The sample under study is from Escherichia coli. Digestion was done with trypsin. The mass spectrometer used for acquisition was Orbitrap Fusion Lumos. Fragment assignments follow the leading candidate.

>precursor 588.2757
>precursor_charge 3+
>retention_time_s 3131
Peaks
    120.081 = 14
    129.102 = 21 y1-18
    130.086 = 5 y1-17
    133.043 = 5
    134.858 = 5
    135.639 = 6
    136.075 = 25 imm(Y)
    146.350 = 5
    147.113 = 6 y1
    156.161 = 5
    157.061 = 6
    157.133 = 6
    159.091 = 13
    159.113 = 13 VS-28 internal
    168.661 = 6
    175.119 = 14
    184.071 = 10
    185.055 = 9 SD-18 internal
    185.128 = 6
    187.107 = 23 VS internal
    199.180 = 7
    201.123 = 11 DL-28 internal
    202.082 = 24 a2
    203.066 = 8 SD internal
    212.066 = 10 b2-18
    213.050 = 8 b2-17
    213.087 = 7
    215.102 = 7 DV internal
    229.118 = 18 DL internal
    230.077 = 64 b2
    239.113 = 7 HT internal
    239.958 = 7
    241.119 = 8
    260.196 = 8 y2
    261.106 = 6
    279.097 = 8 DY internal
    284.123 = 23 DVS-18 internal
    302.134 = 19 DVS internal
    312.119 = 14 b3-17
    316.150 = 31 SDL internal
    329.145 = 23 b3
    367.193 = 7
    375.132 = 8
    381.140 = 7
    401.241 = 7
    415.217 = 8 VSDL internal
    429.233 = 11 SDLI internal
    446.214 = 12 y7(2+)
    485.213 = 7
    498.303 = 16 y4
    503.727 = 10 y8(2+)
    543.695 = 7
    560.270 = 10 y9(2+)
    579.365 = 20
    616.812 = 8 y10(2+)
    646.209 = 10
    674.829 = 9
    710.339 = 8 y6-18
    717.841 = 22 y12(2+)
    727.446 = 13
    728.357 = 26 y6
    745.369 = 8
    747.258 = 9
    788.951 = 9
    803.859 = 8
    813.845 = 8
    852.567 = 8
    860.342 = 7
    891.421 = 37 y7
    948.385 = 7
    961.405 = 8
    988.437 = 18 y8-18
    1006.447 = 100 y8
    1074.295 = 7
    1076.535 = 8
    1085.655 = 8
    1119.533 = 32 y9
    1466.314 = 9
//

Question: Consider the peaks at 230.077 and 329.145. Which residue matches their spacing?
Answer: Spacing 99.068 -> valine (V), residue mass 99.068.

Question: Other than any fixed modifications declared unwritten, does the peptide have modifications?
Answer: None to report.

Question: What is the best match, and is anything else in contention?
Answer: NDVSDLIDYDDHTLK
Estimated confidence: 0.99
Alternatives: -

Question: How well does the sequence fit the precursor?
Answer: The calculated m/z comes out at 588.2759, for an error of -0.3 ppm.

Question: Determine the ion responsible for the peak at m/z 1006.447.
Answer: Peak at m/z 1006.447, assigned y8: the last 8 residues (DYDDHTLK), charge 1+.

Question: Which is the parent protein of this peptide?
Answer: Vitamin B12 transporter BtuB (btuB, Q8X714), residues 458 to 472.